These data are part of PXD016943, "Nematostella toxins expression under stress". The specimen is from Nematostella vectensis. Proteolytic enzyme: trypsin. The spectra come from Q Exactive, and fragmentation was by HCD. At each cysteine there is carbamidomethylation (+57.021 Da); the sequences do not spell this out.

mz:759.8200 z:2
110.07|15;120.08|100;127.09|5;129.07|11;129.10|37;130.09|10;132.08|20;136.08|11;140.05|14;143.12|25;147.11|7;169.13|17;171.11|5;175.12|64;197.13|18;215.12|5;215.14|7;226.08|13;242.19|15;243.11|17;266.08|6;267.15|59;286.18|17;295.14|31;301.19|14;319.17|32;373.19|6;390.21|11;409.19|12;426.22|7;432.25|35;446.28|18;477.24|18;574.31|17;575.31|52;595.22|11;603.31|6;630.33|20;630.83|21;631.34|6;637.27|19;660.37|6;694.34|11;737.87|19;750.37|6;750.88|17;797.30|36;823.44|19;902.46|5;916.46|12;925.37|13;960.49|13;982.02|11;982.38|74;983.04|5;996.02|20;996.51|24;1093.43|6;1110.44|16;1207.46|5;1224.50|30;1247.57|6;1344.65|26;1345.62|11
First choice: FFNQGQCCSAGSR
Estimated probability: 0.99
Monoisotopic mass: 1517.6140 Da | Precursor mass error: +7.5 ppm | Matched intensity: 46% | Observed mass: 1517.625 Da | Peptide ends: one end was not made by the enzyme
Fragment annotation: 120.08 is Imm-F, 129.07 is int. AG, 175.12 is y(1), 215.12 is int. NQ-CO, 243.11 is int. NQ, 267.15 is a(2), 295.14 is b(2), 319.17 is y(3), 373.19 is y(4)-NH3, 390.21 is y(4), 409.19 is b(3), 477.24 is y(5), 637.27 is y(6), 797.30 is y(7), 925.37 is y(8), 982.38 is y(9), 1093.43 is y(10)-NH3, 1110.44 is y(10), 1207.46 is y(11)-NH3, 1224.50 is y(11)